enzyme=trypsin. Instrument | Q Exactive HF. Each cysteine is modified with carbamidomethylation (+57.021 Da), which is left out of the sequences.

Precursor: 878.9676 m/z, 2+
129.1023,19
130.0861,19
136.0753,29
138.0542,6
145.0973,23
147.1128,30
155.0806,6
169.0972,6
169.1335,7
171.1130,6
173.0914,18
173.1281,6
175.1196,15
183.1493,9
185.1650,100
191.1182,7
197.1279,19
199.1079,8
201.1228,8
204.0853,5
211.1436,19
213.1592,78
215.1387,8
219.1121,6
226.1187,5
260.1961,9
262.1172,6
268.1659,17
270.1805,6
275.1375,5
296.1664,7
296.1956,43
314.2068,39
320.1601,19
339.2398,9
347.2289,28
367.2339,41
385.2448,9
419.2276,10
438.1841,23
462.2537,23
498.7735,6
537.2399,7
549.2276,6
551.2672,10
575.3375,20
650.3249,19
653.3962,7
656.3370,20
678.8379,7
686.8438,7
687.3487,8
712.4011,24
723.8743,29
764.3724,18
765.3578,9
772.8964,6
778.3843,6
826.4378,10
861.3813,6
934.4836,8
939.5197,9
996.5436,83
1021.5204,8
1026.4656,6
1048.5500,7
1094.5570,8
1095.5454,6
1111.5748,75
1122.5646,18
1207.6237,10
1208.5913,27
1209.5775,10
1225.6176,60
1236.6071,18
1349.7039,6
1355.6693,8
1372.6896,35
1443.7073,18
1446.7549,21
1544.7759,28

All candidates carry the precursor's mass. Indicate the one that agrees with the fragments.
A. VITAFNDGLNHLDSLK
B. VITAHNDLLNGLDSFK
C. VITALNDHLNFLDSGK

Option A.

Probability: 0.99
What each peak is: 147.1128 = y1 | 260.1961 = y2 | 347.2289 = y3 | 462.2537 = y4 | 575.3375 = y5 | 712.4011 = y6 | 826.4378 = y7 | 939.5197 = y8 | 996.5436 = y9 | 498.7735 = y9^2+ | 1111.5748 = y10 | 1225.6176 = y11 | 1372.6896 = y12 | 686.8438 = y12^2+ | 1443.7073 = y13 | 1544.7759 = y14 | 772.8964 = y14^2+ | 213.1592 = b2 | 314.2068 = b3 | 385.2448 = b4 | 129.1023 = y1-H2O | 130.0861 = y1-NH3 | 1094.5570 = y10-NH3 | 1207.6237 = y11-H2O | 1208.5913 = y11-NH3 | 1355.6693 = y12-NH3 | 764.3724 = y14-NH3^2+ | 296.1956 = b3-H2O | 367.2339 = b4-H2O | 185.1650 = a2 | 145.0973 = internal TA-CO | 155.0806 = internal TA-H2O | 171.1130 = internal GL | 173.0914 = internal TA | 173.1281 = internal SL-CO | 191.1182 = internal AF-CO | 197.1279 = internal IT-H2O | 201.1228 = internal SL | 215.1387 = internal IT | 219.1121 = internal AF | 262.1172 = internal FN | 320.1601 = internal TAF | 687.3487 = y12^2+ 13C